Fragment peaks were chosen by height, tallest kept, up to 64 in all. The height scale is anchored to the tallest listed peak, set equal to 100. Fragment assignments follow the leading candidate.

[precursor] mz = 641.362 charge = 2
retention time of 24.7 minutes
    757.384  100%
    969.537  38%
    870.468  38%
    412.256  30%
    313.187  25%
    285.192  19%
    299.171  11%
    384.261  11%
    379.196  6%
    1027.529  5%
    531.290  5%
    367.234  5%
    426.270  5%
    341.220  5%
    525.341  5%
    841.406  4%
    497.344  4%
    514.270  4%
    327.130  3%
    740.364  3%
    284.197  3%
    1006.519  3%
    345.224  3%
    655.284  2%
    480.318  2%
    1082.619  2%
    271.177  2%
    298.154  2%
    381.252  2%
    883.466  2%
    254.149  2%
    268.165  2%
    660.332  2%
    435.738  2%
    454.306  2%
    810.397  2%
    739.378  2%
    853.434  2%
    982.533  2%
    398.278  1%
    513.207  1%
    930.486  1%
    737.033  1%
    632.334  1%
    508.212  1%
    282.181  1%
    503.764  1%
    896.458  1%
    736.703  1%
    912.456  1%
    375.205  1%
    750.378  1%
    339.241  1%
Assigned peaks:
mz,ion
271.177,y2-NH3+
284.197,int. AIV
285.192,a4+
313.187,b4+
341.220,int. GAIV
345.224,y3+
379.196,y7++
384.261,a5+
412.256,b5+
435.738,y8++
497.344,a6+
525.341,b6+
531.290,y5+
660.332,y6+
739.378,y7-H2O+
740.364,y7-NH3+
757.384,y7+
853.434,y8-NH3+
870.468,y8+
969.537,y9+
1082.619,y10+
Match: AGAIVIPEGEGLR
Confidence: 99%
Modified residues: none
Formula: C56H96N16O18
Protein: Outer membrane protein beta-barrel domain-containing protein (MXAN_5686, Q1D0J9)
Protein positions: 128-140
Observed mass: 1280.709 Da
Order taken from the database: A1-A3, G9-E10, G11-R13

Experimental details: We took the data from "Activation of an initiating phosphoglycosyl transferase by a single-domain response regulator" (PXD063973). Sample organism: Myxococcus xanthus DK 1622. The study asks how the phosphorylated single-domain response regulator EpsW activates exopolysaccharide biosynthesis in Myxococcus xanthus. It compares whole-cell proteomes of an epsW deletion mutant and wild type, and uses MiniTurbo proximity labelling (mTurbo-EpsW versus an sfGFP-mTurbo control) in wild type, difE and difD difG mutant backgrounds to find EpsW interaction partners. Recorded for this sample: strain: DK1622 background; material: cells. enzyme=trypsin. Measured on Orbitrap Exploris 480 (HCD).